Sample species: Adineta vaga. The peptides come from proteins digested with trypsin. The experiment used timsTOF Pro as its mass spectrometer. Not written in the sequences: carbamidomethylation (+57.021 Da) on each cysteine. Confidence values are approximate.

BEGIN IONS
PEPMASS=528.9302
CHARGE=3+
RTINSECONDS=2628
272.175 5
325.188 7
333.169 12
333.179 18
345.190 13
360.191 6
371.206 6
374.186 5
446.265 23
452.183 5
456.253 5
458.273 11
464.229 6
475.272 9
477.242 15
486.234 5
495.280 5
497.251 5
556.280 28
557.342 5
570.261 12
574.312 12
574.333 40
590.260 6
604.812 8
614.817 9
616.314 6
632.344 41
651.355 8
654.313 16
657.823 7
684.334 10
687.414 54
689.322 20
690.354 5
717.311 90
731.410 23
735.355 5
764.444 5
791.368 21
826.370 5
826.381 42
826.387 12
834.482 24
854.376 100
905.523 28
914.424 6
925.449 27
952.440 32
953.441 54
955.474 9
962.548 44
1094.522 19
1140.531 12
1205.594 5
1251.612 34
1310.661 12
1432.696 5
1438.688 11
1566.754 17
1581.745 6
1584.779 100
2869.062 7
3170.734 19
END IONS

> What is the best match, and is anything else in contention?
1. DRVWCHVWIGEK (secure, 99%)

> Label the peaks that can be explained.
333.179 (y_3), 446.265 (y_4), 632.344 (y_5), 731.410 (y_6), 371.206 (b_3), 717.311 (b_5), 854.376 (b_6), 953.441 (b_7), 570.261 (b_8²⁺), 1438.688 (b_11), 689.322 (a_5), 826.381 (a_6), 925.449 (a_7), 1584.779 (prec), 486.234 (WIGE internal)